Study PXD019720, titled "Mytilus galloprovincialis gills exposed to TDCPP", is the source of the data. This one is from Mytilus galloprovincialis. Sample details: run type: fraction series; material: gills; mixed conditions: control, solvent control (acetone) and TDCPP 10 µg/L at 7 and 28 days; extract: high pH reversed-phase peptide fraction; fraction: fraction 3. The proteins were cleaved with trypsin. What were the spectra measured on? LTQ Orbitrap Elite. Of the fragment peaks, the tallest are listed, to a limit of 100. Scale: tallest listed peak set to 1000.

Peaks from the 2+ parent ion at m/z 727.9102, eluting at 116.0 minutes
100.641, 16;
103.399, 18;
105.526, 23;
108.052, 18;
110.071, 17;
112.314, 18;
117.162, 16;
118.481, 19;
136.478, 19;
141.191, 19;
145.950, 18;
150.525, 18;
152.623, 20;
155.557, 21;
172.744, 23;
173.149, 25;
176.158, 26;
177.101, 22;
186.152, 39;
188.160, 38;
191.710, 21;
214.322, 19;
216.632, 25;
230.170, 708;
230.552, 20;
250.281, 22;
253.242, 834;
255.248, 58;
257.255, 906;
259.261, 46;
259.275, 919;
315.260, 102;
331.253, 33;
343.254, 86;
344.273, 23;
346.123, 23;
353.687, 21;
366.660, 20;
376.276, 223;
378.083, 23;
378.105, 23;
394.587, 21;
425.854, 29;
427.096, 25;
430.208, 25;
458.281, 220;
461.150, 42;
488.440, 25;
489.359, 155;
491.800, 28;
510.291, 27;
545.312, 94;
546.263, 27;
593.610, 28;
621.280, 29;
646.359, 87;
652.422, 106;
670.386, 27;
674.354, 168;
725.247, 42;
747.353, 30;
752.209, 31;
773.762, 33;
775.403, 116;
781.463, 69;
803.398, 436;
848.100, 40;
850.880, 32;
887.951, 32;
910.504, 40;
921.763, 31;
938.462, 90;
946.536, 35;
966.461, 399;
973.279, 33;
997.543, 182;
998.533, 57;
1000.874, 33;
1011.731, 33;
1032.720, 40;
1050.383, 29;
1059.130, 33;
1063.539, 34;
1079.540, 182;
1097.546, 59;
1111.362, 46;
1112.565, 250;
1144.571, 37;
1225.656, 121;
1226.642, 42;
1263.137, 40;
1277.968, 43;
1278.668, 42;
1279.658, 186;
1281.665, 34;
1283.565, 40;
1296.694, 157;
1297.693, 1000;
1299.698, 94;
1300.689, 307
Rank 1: [+229.1629]-IDSEEYLK[+229.1629]
Reliability: 0.99
Could also be: nothing close
PTMs: a TMT 6/10/11-plex tag on the N-terminus and a TMT 6/10/11-plex tag on K8 | Molecular formula: C60[13C]8H109N11[15N]2O21 | Calculated monoisotopic mass: 1453.8070 Da | Mass error: -0.8 ppm | Bond coverage: 7 of 7 | From protein: Poly [ADP-ribose] polymerase (MGAL_10B032600, A0A8B6CYA7) | Location: 1458-1465 | Precursor neutral mass: 1453.806 Da | Order not shown by the fragments: none
Marked peaks:
whole tag	230.17
a1	315.26
b1	343.25
int. SEE	346.12
y1	376.28
b2	458.28
int. DSEE	461.15
y2	489.36
b3	545.31
a4	646.36
y3	652.42
b4	674.35
a5	775.40
y4	781.46
b5	803.40
y5	910.50
a6	938.46
b6	966.46
y6	997.54
b7	1079.54
y7	1112.57